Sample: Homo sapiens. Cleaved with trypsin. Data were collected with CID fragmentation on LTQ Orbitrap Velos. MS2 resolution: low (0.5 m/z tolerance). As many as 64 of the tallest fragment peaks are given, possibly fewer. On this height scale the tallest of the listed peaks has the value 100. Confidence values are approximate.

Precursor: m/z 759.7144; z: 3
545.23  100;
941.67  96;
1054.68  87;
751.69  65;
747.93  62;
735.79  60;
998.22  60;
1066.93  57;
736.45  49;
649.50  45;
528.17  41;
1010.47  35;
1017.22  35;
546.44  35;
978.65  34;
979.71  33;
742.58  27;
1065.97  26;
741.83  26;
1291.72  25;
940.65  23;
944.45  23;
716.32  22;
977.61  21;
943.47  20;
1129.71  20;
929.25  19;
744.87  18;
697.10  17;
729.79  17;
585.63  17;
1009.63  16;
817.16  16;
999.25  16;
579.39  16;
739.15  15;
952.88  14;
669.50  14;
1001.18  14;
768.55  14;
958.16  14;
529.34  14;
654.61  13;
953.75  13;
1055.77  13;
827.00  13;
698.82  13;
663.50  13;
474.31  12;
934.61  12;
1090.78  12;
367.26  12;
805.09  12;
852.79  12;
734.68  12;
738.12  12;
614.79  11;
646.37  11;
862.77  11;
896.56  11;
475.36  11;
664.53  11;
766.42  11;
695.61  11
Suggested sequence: M(+15.99)DGDVIIGALFSVHHQPPAEK (90%)
PTMs: oxidation on M1
Theoretical neutral mass: 2276.1260 Da
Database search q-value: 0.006
From protein: Metabotropic glutamate receptor 1 (GRM1, Q13255)
Location: 41-61
Taxon: Homo sapiens
Fragment annotation: 736.45 b14 2+ | 1065.97 b20 2+ or y20 2+ | 943.47 y8 | 1129.71 y10 | 669.50 y6 | 805.09 b15 2+ | 695.61 y12 2+